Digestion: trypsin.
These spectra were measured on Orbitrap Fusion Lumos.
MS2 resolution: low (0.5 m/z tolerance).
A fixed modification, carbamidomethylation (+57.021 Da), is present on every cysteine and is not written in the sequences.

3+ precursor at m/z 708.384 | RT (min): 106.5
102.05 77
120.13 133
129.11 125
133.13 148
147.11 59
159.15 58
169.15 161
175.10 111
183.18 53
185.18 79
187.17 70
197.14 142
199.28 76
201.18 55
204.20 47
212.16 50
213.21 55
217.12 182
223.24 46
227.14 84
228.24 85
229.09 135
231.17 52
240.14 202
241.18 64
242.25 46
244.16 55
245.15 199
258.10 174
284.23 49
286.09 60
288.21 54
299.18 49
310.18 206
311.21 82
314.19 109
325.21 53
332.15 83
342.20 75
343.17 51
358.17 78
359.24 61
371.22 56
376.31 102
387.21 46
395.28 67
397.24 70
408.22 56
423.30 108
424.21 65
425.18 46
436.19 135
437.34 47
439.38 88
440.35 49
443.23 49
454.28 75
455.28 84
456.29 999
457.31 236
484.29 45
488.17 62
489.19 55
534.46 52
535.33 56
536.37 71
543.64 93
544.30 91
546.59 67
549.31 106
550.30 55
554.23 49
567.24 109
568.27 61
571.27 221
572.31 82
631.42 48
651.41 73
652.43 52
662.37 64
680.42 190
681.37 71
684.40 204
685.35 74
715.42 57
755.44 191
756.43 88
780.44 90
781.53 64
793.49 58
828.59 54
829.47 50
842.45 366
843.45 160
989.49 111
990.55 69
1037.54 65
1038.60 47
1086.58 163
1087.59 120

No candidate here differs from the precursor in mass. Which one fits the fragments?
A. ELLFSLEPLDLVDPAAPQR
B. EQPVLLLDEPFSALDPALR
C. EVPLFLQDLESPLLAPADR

The answer is B.

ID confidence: 99%
Labelled peaks: a(1) at 102.05 | imm. F at 120.13 | y(1) at 175.10 | b(2)-H2O at 240.14 | b(2) at 258.10 | y(2) at 288.21 | y(3)-NH3 at 342.20 | b(4)-H2O at 436.19 | b(4)-H2O M+1 at 437.34 | b(4) at 454.28 | y(4) at 456.29 | y(4) M+1 at 457.31 | y(10)²⁺ at 543.64 | b(5)-H2O at 549.31 | b(5) at 567.24 | y(5) at 571.27 | y(5) M+1 at 572.31 | b(6)-H2O at 662.37 | b(6) at 680.42 | b(6) M+1 at 681.37 | y(6) at 684.40 | y(6) M+1 at 685.35 | y(7) at 755.44 | y(7) M+1 at 756.43 | b(7) at 793.49 | y(8) at 842.45 | y(8) M+1 at 843.45 | y(9) at 989.49 | y(9) M+1 at 990.55 | b(9) at 1037.54 | b(9) M+1 at 1038.60 | y(10) at 1086.58 | y(10) M+1 at 1087.59